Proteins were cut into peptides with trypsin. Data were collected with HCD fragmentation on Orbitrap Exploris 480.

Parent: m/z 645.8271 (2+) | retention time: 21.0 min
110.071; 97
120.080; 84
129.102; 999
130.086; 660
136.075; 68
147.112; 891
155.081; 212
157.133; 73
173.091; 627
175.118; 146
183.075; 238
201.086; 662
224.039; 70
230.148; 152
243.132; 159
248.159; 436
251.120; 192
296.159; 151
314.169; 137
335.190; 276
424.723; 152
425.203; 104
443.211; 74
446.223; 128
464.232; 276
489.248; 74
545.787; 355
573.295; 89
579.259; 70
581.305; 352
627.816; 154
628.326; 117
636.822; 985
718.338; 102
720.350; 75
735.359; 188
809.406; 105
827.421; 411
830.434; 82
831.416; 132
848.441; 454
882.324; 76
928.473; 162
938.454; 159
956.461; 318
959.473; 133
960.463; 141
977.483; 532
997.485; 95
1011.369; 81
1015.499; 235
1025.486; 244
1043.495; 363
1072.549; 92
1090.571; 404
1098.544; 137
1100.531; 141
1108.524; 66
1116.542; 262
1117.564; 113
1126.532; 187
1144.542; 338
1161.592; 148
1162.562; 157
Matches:
1. EALELRDESTK (99%)
Molecular formula: C53H91N15O22
Precursor mass error: -5.2 ppm
Share of listed intensity explained: 84%
Order not fixed by the main ion series: none
Matched peaks:
110.071; 97 ?
120.080; 84 ?
129.102; 999 y1-H2O
130.086; 660 y1-NH3
136.075; 68 ?
147.112; 891 y1
155.081; 212 ?
157.133; 73 ?
173.091; 627 a2
175.118; 146 ?
183.075; 238 b2-H2O
201.086; 662 b2
224.039; 70 ?
230.148; 152 y2-H2O
243.132; 159 int(LE)
248.159; 436 y2
251.120; 192 ?
296.159; 151 b3-H2O
314.169; 137 b3
335.190; 276 y3
424.723; 152 y7++
425.203; 104 b4-H2O
443.211; 74 b4
446.223; 128 y4-H2O
464.232; 276 y4
489.248; 74 y8++
545.787; 355 y9++
573.295; 89 ?
579.259; 70 y5
581.305; 352 y10++
627.816; 154 ?
628.326; 117 ?
636.822; 985 precursor-H2O++
718.338; 102 y6-NH3
720.350; 75 ?
735.359; 188 y6
809.406; 105 b7-H2O
827.421; 411 b7
830.434; 82 y7-H2O
831.416; 132 y7-NH3
848.441; 454 y7
882.324; 76 ?
928.473; 162 a8
938.454; 159 b8-H2O
956.461; 318 b8
959.473; 133 y8-H2O
960.463; 141 y8-NH3
977.483; 532 y8
997.485; 95 ?
1011.369; 81 ?
1015.499; 235 a9
1025.486; 244 b9-H2O
1043.495; 363 b9
1072.549; 92 y9-H2O
1090.571; 404 y9
1098.544; 137 ?
1100.531; 141 ?
1108.524; 66 ?
1116.542; 262 a10
1117.564; 113 ?
1126.532; 187 b10-H2O
1144.542; 338 b10
1161.592; 148 ?
1162.562; 157 ?